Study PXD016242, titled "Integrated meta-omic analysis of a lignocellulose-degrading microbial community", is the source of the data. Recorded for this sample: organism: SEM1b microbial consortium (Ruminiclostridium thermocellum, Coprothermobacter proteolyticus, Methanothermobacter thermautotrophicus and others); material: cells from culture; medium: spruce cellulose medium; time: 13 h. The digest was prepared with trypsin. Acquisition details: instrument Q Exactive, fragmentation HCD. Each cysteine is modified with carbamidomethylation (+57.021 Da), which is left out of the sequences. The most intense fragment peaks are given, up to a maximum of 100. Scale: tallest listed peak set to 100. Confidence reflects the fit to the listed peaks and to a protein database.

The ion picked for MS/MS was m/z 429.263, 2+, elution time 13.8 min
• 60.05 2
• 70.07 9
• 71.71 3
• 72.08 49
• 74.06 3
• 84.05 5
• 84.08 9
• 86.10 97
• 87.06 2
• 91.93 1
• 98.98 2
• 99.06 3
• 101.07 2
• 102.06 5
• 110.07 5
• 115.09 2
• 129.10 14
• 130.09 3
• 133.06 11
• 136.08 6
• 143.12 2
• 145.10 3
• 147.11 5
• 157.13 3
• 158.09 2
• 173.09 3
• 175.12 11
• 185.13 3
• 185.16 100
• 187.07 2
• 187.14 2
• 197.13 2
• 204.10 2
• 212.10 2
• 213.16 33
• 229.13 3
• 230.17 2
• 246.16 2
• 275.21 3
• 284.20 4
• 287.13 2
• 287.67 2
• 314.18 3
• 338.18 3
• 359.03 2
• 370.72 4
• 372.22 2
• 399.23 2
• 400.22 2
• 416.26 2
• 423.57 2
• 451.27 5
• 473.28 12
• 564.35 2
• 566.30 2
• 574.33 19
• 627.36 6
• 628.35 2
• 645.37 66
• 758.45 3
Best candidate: VIATGGLAR [99%]
PTMs: none; Share of listed intensity explained: 78%; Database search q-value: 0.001; Measured neutral mass: 856.511 Da
Labelled peaks: 72.08 = imm V, 74.06 = imm T, 86.10 = imm L/I, 145.10 = internal AT-CO, 157.13 = internal IA-CO, 158.09 = y1-NH3, 173.09 = internal AT, 175.12 = y1, 185.13 = internal IA, 185.16 = a2, 213.16 = b2, 229.13 = y2-NH3, 246.16 = y2, 284.20 = b3, 287.13 = internal ATGG, 287.67 = y6 2+, 314.18 = y7-H2O 2+, 370.72 = y8-H2O 2+, 399.23 = y4-NH3, 416.26 = y4, 473.28 = y5, 574.33 = y6, 627.36 = y7-H2O, 645.37 = y7, 758.45 = y8